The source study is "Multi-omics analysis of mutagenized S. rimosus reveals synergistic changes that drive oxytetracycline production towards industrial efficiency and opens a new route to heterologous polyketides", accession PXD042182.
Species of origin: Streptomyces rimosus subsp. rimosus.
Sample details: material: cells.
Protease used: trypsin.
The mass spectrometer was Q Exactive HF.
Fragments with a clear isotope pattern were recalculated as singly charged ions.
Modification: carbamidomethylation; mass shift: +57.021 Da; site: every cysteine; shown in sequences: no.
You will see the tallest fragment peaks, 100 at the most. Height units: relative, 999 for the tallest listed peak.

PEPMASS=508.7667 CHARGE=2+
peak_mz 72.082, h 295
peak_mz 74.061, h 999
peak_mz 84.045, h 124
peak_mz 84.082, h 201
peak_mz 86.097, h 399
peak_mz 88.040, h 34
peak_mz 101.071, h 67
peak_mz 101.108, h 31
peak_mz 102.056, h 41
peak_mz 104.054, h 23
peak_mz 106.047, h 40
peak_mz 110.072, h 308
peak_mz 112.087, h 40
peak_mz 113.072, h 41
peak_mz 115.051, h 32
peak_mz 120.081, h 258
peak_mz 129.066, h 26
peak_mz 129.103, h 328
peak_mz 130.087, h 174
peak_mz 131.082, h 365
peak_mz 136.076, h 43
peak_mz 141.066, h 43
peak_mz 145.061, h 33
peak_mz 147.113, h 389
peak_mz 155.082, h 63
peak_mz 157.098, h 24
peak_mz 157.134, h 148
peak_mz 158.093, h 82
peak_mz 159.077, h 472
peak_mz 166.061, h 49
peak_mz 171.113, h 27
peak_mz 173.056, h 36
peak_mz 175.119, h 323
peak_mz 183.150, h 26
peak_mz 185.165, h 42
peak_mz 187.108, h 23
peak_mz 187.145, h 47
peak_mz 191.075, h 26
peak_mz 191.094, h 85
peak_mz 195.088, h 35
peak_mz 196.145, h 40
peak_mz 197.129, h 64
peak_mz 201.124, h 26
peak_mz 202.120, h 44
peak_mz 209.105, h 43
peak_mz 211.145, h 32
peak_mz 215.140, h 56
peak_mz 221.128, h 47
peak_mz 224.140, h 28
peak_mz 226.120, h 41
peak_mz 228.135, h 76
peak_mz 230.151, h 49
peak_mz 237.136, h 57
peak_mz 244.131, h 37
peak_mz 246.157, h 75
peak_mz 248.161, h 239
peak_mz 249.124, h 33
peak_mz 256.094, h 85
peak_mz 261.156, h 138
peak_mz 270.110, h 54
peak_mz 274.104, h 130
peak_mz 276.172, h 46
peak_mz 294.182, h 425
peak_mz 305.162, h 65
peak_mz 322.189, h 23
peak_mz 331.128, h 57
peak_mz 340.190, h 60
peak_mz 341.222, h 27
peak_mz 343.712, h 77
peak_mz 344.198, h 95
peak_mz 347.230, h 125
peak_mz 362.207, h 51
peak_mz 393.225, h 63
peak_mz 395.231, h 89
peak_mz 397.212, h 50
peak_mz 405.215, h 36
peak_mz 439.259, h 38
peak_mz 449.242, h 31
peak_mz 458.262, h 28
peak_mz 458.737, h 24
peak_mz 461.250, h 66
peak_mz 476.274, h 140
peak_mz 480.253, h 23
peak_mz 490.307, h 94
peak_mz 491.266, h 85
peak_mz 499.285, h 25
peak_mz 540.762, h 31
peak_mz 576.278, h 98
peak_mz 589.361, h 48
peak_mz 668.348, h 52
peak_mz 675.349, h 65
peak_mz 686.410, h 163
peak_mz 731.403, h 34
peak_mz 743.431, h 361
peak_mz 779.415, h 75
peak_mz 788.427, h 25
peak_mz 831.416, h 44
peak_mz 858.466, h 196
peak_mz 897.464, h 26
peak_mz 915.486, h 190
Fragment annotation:
ion	m/z
y1 +K	147.113
y2 +T	248.161
y3 +V	347.230
y4 +E	476.274
y5 +L	589.361
y6 +P	686.410
y6^2	343.712
y7 +G	743.431
y8 +D	858.466
y9 +G	915.486
b2 +TG	159.077
b3 +D	274.104
b4 +G	331.128
y1-H2O	129.103
y1-NH3	130.087
y2-H2O	230.151
y4-H2O	458.262
y9-H2O	897.464
y9-H2O^2	449.242
b2-H2O	141.066
b3-H2O	256.094
a1	74.061
a2	131.082
int GD-CO	145.061
int GP	155.082
int GD	173.056
int PL-CO	183.150
int VT	201.124
int PL	211.145
int DGP	270.110
int PLE	340.190
int GPLE	397.212
int PLEV	439.259
Imm-V	72.082
Imm-E-H2O	84.045
Imm-K-NH3	84.082
Imm-L/I	86.097
Imm-D	88.040
Imm-K	101.108
Imm-E	102.056
Interpretation: TGDGPLEVTK (confident, 99%)
Modifications: none
Formula: C43H73N11O17
Intensity explained: 60%
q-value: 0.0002
Taxon: Streptomyces rimosus